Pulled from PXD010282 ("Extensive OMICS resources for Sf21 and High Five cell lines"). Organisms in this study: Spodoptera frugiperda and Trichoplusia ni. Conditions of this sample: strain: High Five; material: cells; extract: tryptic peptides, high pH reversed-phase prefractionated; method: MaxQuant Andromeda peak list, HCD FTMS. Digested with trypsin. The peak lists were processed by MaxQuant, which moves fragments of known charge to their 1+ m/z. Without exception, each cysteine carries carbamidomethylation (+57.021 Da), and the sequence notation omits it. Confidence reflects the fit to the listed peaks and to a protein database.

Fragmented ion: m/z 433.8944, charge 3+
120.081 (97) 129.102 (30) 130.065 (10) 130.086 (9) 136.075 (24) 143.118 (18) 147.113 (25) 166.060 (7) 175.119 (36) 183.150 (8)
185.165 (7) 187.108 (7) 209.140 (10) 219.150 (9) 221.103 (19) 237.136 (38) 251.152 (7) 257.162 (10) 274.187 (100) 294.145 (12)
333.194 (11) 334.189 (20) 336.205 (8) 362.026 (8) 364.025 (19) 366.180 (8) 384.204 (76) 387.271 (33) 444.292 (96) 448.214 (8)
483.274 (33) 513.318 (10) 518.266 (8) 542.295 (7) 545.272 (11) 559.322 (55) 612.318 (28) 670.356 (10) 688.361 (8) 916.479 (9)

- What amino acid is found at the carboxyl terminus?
  Arginine, i.e. R.

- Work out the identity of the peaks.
  120.081 imm. F, 175.119 y1, 209.140 int(VH-CO), 219.150 a2, 237.136 int(VH), 257.162 y2-NH3, 274.187 y2, 336.205 int(VHV), 366.180 int(HVE), 384.204 b3, 387.271 y3, 444.292 y4, 483.274 b4, 518.266 y9-H2O(2+), 542.295 y5-NH3, 559.322 y5, 612.318 b5, 670.356 y6-H2O, 688.361 y6, 916.479 y8

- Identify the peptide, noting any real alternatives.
  FVHVEEN(+0.98)GIVR, confident

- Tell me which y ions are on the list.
  y1, y2, y3, y4, y5, y6 and y8.

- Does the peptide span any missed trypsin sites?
  Missed sites: 0.

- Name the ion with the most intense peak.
  The identity of the m/z 274.187 peak is y2: the last 2 residues (VR), charge 1+.